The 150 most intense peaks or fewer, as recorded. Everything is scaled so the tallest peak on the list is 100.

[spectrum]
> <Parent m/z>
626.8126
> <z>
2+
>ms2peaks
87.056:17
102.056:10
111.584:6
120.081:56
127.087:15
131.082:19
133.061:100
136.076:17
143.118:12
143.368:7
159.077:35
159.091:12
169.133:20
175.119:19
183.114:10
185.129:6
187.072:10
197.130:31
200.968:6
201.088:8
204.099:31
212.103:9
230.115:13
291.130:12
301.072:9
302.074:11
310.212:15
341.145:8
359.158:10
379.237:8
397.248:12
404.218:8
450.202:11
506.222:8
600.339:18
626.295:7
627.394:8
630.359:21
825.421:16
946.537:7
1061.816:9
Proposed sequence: SAAEFFPVISAN, 0.99
Matched intensity: 67% | Cleavages seen: 9 of 11 | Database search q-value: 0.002 | Neutral mass: 1251.611 Da | Cleavage: one end was not made by the enzyme | Order not fixed by the main ion series: S1-A2, P7-V8
Identified fragments: 87.056 immonium N | 102.056 immonium E | 120.081 immonium F | 131.082 a2 | 133.061 y1 | 159.077 b2 | 169.133 int. PV-CO | 187.072 y2-NH3 | 197.130 int. PV | 201.088 int. AE | 204.099 y2 | 212.103 b3-H2O | 230.115 b3 | 291.130 y3 | 310.212 int. PVI | 341.145 b4-H2O | 359.158 b4 | 397.248 int. PVIS | 404.218 y4 | 506.222 b5 | 600.339 y6

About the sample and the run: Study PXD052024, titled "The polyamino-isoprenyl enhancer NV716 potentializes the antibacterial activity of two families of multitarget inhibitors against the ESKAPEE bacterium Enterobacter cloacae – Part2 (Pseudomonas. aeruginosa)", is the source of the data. Origin (species): Pseudomonas aeruginosa BWHPSA046. Sample conditions: strain: PAO1; material: total cell lysate; extract: streptavidin enrichment of desthiobiotin-clicked proteins. The digestion used trypsin. The instrument was Q Exactive Plus. Fragment peaks have been charge-reduced to 1+ wherever their charge could be determined.